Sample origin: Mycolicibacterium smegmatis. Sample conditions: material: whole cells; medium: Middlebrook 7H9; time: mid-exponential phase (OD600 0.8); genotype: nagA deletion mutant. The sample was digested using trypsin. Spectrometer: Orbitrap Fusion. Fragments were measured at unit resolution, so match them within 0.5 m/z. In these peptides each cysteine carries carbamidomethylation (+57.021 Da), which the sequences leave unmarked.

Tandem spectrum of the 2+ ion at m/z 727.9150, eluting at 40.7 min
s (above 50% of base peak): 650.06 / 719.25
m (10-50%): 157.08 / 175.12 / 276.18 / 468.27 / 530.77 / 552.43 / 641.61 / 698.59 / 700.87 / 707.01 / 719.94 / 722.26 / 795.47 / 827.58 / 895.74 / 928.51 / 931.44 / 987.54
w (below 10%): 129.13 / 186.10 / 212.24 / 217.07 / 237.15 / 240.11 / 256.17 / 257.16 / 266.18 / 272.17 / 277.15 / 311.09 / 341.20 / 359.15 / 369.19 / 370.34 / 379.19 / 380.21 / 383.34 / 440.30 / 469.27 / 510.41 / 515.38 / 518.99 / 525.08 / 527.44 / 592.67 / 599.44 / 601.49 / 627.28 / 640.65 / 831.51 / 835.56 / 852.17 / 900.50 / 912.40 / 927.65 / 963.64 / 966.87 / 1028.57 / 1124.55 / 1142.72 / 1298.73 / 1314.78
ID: RPVDAFLEVRPR
Confidence in the match: very strong
Modifications: none
Elemental formula: C65H107N21O17
Precursor error: +0.0 ppm
Matched intensity: 39%
Cleavages seen: 6 of 11
Protein's organism: Mycolicibacterium smegmatis
Measured neutral mass: 1453.815 Da
Order not shown by the fragments: V3-D4, A5-E8, V9-R10
Peak annotations: [(719.25, "precursor-H2O 2+"), (650.06, "y11 2+"), (468.27, "b4"), (987.54, "y8"), (157.08, "y1-H2O"), (175.12, "y1"), (928.51, "b8"), (272.17, "y2"), (527.44, "y4"), (469.27, "b4 iso1"), (510.41, "y4-NH3"), (129.13, "a1"), (900.50, "a8"), (1298.73, "y11"), (440.30, "a4"), (237.15, "b2-NH3"), (601.49, "y10 2+")]